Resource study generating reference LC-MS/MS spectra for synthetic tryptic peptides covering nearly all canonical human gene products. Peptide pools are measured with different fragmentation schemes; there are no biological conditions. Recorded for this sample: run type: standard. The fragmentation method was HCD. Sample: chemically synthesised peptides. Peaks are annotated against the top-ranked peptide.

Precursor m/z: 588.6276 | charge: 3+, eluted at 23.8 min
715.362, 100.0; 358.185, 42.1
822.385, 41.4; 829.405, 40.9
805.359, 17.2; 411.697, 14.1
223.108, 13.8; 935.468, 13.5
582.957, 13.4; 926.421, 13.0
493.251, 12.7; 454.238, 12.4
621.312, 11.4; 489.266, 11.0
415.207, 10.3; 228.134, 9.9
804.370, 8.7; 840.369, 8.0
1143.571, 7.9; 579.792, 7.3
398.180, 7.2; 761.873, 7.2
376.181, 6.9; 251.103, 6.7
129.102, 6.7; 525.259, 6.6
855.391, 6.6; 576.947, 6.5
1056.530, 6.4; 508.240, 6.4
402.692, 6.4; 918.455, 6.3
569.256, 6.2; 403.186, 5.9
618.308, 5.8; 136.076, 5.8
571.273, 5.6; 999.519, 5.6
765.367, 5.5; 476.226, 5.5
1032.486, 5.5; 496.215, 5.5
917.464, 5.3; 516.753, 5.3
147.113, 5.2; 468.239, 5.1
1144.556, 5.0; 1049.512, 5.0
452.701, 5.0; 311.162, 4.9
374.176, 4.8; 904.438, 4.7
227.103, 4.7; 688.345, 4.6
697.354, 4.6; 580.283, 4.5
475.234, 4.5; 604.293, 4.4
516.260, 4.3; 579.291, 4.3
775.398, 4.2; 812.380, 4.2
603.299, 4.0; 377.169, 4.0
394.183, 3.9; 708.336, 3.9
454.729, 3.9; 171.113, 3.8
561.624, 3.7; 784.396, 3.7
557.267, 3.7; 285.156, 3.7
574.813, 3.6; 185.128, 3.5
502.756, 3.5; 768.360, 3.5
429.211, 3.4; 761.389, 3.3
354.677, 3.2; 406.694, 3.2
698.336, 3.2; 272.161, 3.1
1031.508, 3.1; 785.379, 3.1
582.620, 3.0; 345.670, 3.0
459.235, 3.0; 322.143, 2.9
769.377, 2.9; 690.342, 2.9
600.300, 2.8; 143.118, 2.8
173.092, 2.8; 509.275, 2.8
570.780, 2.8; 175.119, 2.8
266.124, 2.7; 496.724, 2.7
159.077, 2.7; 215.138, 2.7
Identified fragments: y1+ 147.113; y3+ 376.181; y4+ 489.266; y5+ 618.308; y6+ 715.362; y6++ 358.185; y7+ 829.405; y7++ 415.207; y9+ 999.519; y10+ 1056.530; y11+ 1143.571; b2+ 266.124; b4+ 394.183; b5+ 493.251; b6+ 621.312; b6++ 311.162; b7+ 708.336; b7++ 354.677; b8+ 765.367; b9+ 822.385; b9++ 411.697; b10+ 935.468; b10++ 468.239; b11+ 1049.512; b11++ 525.259; y1-H2O+ 129.102; y5-H2O+ 600.300; y6-H2O+ 697.354; y6-NH3+ 698.336; y7-NH3+ 812.380; y7-NH3++ 406.694; b5-NH3+ 476.226; b6-H2O+ 603.299; b7-H2O++ 345.670; b8-H2O++ 374.176; b9-H2O+ 804.370; b9-NH3+ 805.359; b9-H2O++ 402.692; b9-NH3++ 403.186; b10-H2O+ 917.464; b10-H2O++ 459.235; b11-H2O+ 1031.508; b11-NH3+ 1032.486; b11-H2O++ 516.260; b11-NH3++ 516.753; prec-H2O+++ 582.620; prec-NH3+++ 582.957; int(AV-CO) 143.118; int(AV) 171.113; int(PE) 227.103; int(VQ) 228.134; int(GLN) 285.156; int(PELND) 569.256
Peptide matches: {"QHGAVQSGGLNPELNDK": 0.99}
Mods: none
Chemical formula: C73H118N24O27
Calculated monoisotopic mass: 1762.8598 Da
Precursor mass error: +0.6 ppm
Cleavages seen: 13 of 16
Precursor neutral mass: 1762.861 Da
Order taken from the database: Q1-H2, G3-A4, N15-D16